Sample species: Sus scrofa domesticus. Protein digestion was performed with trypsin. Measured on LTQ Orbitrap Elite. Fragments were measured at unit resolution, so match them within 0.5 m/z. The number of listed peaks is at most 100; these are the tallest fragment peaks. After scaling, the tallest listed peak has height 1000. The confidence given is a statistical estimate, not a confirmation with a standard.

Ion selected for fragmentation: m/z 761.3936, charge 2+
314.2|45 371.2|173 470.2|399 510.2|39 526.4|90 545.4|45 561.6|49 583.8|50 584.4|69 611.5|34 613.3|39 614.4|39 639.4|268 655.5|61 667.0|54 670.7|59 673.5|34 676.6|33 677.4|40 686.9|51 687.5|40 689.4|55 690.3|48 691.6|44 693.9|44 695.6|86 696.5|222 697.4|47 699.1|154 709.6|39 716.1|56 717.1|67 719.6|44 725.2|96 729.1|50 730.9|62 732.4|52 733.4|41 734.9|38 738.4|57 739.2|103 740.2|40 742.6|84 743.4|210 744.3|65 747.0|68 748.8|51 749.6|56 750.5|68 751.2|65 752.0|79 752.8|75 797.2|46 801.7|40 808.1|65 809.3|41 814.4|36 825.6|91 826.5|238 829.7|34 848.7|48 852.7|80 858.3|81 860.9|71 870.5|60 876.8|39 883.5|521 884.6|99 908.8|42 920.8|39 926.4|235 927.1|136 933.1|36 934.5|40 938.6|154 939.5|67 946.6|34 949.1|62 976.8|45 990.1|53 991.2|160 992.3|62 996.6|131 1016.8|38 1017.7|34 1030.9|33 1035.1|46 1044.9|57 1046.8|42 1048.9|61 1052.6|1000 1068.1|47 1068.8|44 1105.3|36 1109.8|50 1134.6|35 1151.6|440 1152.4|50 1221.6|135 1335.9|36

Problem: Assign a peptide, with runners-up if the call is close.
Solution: NADPGELELIVPSPA (0.99)

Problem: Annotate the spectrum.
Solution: y4 (371.2); y5 (470.2); b6 (584.4); y7 (696.5); y8 (825.6); b8 (826.5); y9 (938.6); b10 (1052.6); b11-NH3 (1134.6); b11 (1151.6); y12 (1221.6)

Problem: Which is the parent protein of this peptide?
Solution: Collagen alpha-3(VI) chain (COL6A3, A0A8D0XST9), residues 976 to 990; the same sequence is also encoded elsewhere (other genes: 97).

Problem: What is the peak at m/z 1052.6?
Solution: The signal at m/z 1052.6 corresponds to b10, namely the first 10 residues (NADPGELELI), charge 1+.

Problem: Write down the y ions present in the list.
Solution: y4, y5, y7, y8, y9 and y12.